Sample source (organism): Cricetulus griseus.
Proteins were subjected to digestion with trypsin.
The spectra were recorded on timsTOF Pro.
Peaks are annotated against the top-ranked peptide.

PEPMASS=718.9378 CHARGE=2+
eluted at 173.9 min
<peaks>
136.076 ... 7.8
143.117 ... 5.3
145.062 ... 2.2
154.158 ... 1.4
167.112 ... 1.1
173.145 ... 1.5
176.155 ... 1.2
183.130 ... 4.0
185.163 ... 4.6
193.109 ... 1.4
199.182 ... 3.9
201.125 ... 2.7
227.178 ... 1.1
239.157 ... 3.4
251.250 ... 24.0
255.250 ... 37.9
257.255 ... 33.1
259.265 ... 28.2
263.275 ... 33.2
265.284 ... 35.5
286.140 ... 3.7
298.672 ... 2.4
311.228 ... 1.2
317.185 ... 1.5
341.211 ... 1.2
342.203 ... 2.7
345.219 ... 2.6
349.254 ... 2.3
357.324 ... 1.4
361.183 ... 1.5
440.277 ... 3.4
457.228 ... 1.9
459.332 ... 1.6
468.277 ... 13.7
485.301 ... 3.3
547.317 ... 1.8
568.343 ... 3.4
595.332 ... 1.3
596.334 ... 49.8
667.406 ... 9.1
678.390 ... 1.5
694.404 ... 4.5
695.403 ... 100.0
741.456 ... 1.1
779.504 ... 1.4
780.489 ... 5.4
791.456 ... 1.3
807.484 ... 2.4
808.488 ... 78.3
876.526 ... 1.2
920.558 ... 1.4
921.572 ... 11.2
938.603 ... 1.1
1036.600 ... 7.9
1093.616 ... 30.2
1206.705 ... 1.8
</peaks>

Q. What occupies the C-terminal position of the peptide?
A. Leucine or isoleucine, symbol L/I.

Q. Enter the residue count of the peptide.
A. 10 residues.

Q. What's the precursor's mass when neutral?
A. 1435.861 Da; that is (m/z − 1.00728) times 2.

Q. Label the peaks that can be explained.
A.
468.277  b1
596.334  b2
695.403  b3
808.488  b4
921.572  b5
1036.600  b6
1093.616  b7
1206.705  b8
791.456  b4-NH3
568.343  a2
667.406  a3
780.489  a4
286.140  LDG internal
342.203  LLD internal
136.076  imm Y

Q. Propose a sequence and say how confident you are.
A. [TMTpro]-YQVLLDGLVL [almost certain]

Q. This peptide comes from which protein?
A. V-type proton ATPase subunit E 1 (I79_012984, G3HQ89), residues 112 to 121 (not unique: other genes encoding it, 1).

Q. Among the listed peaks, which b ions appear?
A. b1, b2, b3, b4, b5, b6, b7 and b8.

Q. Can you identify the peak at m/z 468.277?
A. m/z 468.277, ion b1, the first residue (Y), charge 1+.